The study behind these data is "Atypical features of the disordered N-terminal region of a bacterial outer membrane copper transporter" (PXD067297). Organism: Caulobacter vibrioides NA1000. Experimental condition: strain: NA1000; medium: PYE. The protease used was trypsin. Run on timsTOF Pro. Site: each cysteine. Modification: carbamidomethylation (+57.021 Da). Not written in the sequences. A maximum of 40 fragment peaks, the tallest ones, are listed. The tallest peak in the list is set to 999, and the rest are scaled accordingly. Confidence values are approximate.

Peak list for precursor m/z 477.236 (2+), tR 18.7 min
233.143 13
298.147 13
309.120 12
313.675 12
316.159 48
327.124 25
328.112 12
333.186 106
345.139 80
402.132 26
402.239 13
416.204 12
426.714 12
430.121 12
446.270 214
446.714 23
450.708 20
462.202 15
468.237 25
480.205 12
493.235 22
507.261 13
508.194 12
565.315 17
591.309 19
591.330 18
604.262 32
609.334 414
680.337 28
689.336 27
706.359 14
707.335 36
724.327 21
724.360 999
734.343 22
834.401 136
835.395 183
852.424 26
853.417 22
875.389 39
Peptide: TQDYITGR
Posterior probability: 99%
Alternative assignments: nothing close
Modified residues: none
Calculated monoisotopic mass: 952.4614 Da
Share of listed intensity explained: 83%
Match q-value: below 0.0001
Organism: Caulobacter vibrioides
Observed mass: 952.457 Da
Residues the ladder does not order: T6-R8
Peak labels:
- y3-NH3, 316.16
- b3-NH3, 328.11
- y3, 333.19
- b3, 345.14
- y7²⁺, 426.71
- y4, 446.27
- prec-H2O²⁺, 468.24
- b5-NH3, 604.26
- y5, 609.33
- y6-NH3, 707.34
- y6, 724.36
- y7-H2O, 834.40
- y7-NH3, 835.40
- y7, 852.42